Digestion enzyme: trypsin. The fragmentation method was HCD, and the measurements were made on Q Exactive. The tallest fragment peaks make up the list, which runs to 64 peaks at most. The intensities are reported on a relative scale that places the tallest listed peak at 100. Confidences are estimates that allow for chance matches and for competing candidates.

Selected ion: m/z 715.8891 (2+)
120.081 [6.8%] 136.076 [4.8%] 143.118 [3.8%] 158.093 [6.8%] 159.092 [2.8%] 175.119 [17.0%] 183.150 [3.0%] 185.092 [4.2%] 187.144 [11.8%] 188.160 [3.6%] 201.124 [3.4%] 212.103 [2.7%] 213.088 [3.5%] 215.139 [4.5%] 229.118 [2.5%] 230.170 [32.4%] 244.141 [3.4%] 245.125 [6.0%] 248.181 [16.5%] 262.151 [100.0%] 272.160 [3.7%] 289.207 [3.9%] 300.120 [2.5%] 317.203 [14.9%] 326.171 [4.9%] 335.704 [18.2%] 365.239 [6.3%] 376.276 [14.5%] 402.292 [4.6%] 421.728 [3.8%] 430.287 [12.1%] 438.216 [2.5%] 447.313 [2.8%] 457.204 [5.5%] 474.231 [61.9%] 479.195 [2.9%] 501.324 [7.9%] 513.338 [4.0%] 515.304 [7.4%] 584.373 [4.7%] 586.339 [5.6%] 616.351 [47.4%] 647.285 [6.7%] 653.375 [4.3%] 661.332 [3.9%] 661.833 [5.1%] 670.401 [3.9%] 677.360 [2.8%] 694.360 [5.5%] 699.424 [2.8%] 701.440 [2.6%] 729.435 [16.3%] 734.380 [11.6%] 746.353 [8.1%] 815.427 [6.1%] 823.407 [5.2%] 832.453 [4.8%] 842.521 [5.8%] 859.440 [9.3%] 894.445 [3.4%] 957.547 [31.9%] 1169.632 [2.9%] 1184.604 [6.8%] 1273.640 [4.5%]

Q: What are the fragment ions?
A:
* 175.119 = y1
* 262.151 = y2
* 474.231 = y4
* 815.427 = y7
* 317.203 = b1
* 430.287 = b2
* 501.324 = b3
* 616.351 = b4
* 729.435 = b5
* 842.521 = b6
* 957.547 = b7
* 1169.632 = b9
* 158.093 = y1-NH3
* 244.141 = y2-H2O
* 245.125 = y2-NH3
* 457.204 = y4-NH3
* 289.207 = a1
* 402.292 = a2
* 701.440 = a5
* 185.092 = int. DP-CO
* 201.124 = int. DI-CO
* 213.088 = int. DP
* 229.118 = int. DI
* 300.120 = int. PDS
* 326.171 = int. LDP
* 230.170 = intact tag

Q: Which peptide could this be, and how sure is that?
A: (+229.16)-SLADILDPDSR (0.99)

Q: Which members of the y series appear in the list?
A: y1, y2, y4 and y7.